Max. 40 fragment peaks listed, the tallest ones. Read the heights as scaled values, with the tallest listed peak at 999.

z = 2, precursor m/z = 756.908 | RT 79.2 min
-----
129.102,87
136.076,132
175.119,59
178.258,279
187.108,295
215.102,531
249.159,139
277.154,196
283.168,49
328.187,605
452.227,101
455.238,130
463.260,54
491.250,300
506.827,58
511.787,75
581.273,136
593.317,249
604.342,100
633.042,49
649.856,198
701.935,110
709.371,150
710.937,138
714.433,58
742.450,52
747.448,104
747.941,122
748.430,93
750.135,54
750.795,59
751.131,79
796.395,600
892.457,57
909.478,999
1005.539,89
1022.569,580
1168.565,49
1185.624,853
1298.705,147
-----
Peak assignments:
- y7, 909.478
- y9, 1185.624
- b3, 328.187
- y6, 796.395
- y8, 1022.569
- b2, 215.102
- b4, 491.250
- a2, 187.108
- y9²⁺, 593.317
- y10²⁺, 649.856
- internal IY, 277.154
- y5, 709.371
- y10, 1298.705
- internal IY-CO, 249.159
- y4, 581.273
- imm(Y), 136.076
- y7²⁺, 455.238
- y3, 452.227
- b5, 604.342
- y8-NH3, 1005.539
- y8²⁺, 511.787
- y1, 175.119
- y7-NH3, 892.457
Peptide call: DVIYILSKEYNR (0.99)
Modifications: none | Molecular formula: C69H109N17O21 | Theoretical neutral mass: 1511.7984 Da | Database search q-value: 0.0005 | From protein: Src kinase-associated phosphoprotein 2 (SKAP2, O75563) | Organism: Homo sapiens | Neutral mass: 1511.801 Da | Stretches of unproven order: D1-V2, Y10-N11

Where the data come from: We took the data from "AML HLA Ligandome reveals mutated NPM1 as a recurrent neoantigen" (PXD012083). Sample from Homo sapiens. The study profiles HLA class I and class II (HLA-DR) ligandomes of primary acute myeloid leukemia tumor samples and two AML cell lines to look for endogenous neoantigens from recurrent shared mutations such as NPM1. Thirteen patient PBMC samples were each measured three times with complementary acquisition methods on an Orbitrap Elite, and the cell lines were measured on a Fusion Lumos. The sample: clinical group: acute myeloid leukemia; extract: HLA-bound peptides (immunoprecipitation). The samples were not digested with a protease. The technique used to fragment the peptides was HCD.